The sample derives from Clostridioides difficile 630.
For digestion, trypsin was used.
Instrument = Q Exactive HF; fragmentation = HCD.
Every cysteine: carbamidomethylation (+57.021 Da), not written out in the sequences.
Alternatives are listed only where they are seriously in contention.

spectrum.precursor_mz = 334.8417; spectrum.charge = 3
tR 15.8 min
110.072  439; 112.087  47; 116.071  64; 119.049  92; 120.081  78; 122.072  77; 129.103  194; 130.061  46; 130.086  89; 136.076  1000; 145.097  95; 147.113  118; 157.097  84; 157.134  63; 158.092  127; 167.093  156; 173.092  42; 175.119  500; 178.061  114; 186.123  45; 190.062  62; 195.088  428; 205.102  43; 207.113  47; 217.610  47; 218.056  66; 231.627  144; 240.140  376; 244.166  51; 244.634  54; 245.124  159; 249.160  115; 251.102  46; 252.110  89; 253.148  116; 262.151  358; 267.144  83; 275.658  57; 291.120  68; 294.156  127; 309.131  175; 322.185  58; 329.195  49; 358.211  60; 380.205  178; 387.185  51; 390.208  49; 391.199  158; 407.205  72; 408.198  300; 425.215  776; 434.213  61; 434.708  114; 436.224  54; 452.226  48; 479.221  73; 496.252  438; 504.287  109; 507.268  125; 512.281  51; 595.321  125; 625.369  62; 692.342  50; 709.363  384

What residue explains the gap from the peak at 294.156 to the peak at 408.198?
The difference is 114.042, which corresponds to asparagine (N), residue mass 114.043.

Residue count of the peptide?
Length: 9 residues.

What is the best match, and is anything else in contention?
VGHNVAYSR [0.99]

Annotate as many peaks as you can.
110.07 is imm. H; 112.09 is imm. R-NH3; 129.10 is a2; 136.08 is imm. Y; 157.10 is b2; 158.09 is y1-NH3; 167.09 is internal GH-CO; 175.12 is y1; 195.09 is internal GH; 245.12 is y2-NH3; 251.10 is internal YS; 252.11 is internal HN; 262.15 is y2; 294.16 is b3; 309.13 is internal GHN; 380.21 is a4; 407.21 is y3-H2O; 408.20 is b4; 425.22 is y3; 452.23 is y8++; 479.22 is y4-NH3; 496.25 is y4; 507.27 is b5; 595.32 is y5; 692.34 is y6-NH3; 709.36 is y6

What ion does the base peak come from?
m/z 136.076 is labelled imm. Y, which refers to the immonium ion of tyrosine.

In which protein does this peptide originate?
Ethanolamine acetaldehyde oxydoreductase (eutE, Q187M7), residues 333 to 341.

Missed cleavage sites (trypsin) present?
No.